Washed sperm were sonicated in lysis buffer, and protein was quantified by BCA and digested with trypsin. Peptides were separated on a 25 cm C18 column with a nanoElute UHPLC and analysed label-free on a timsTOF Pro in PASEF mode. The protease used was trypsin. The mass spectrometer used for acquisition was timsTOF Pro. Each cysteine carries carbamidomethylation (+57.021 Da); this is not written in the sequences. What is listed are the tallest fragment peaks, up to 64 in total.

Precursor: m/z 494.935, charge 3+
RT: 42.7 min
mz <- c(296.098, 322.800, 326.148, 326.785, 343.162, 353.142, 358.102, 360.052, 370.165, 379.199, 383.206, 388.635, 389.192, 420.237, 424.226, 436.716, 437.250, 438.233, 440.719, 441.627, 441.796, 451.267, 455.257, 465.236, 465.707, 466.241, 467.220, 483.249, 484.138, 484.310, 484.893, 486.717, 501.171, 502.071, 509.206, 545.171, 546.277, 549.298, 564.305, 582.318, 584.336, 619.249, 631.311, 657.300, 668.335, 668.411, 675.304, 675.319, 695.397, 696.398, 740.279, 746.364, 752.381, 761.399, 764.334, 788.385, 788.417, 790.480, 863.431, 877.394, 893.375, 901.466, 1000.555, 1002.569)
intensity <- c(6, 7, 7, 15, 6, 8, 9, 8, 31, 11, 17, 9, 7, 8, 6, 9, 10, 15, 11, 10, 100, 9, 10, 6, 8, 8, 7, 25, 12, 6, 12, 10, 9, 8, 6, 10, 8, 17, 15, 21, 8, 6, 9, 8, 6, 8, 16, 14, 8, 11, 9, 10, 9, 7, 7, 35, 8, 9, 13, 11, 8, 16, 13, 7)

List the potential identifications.
PGTNIVILEYAHR, 0.99

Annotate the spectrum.
  353.14 b(4)-NH3+
  370.17 b(4)+
  383.21 y(3)+
  455.26 a(5)+
  465.24 b(5)-H2O+
  483.25 b(5)+
  546.28 y(4)+
  564.31 b(6)-H2O+
  582.32 b(6)+
  657.30 y(5)-H2O+
  675.32 y(5)+
  695.40 b(7)+
  788.42 y(6)+
  790.48 b(8)-H2O+
  901.47 y(7)+
  1000.56 y(8)+

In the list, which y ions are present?
y3, y4, y5, y6, y7 and y8.

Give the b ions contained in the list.
b4, b5, b6 and b7.

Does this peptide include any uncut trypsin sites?
None were missed.